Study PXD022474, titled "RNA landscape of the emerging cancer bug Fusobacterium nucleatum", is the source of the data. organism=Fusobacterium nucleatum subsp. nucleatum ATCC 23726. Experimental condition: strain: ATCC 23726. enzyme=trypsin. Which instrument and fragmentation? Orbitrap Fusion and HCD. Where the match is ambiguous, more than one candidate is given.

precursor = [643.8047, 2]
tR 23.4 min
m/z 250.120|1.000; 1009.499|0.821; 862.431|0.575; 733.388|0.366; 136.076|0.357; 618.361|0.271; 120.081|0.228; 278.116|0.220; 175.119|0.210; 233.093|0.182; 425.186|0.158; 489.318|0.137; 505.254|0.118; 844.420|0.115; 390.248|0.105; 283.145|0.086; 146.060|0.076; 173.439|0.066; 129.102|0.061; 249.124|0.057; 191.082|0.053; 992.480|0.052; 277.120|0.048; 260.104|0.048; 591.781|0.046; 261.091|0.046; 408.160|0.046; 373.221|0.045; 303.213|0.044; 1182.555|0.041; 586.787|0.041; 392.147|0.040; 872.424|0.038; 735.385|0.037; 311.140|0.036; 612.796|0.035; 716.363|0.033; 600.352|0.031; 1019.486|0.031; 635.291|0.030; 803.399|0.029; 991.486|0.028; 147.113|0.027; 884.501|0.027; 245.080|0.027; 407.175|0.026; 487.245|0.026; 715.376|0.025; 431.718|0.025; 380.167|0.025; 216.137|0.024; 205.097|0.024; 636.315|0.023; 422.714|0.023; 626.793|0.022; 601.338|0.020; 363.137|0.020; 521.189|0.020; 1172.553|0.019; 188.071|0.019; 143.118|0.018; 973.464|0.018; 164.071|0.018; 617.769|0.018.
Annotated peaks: y1+ = 175.119 | y2+ = 303.213 | y3+ = 390.248 | y4+ = 489.318 | y5+ = 618.361 | y6+ = 733.388 | y7+ = 862.431 | y7++ = 431.718 | y8+ = 1009.499 | y8++ = 505.254 | y9++ = 586.787 | b2+ = 278.116 | b3+ = 425.186 | y3-NH3+ = 373.221 | y5-H2O+ = 600.352 | y5-NH3+ = 601.338 | y6-H2O+ = 715.376 | y6-NH3+ = 716.363 | y7-H2O+ = 844.420 | y7-H2O++ = 422.714 | y8-H2O+ = 991.486 | y8-NH3+ = 992.480 | b2-H2O+ = 260.104 | b2-NH3+ = 261.091 | b3-H2O+ = 407.175 | b3-NH3+ = 408.160 | a2+ = 250.120 | prec-NH3++ = 635.291 | internal SK = 216.137 | internal ED = 245.080 | internal FE-CO = 249.124 | internal FE = 277.120 | internal YF-CO = 283.145 | internal YF = 311.140 | internal FED = 392.147 | internal FEDE = 521.189 | imm. F = 120.081 | imm. Y = 136.076
Assignment: NYFEDEVSKR
Match confidence: 99%
Could also be: nothing close
Modifications: none; Intensity explained: 85%; Backbone bonds with an ion: 9 of 9; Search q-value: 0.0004; Protein: Cysteine desulfurase (nifS, D5RE20); Location: 268-277; Organism: Fusobacterium nucleatum; Measured neutral mass: 1285.595 Da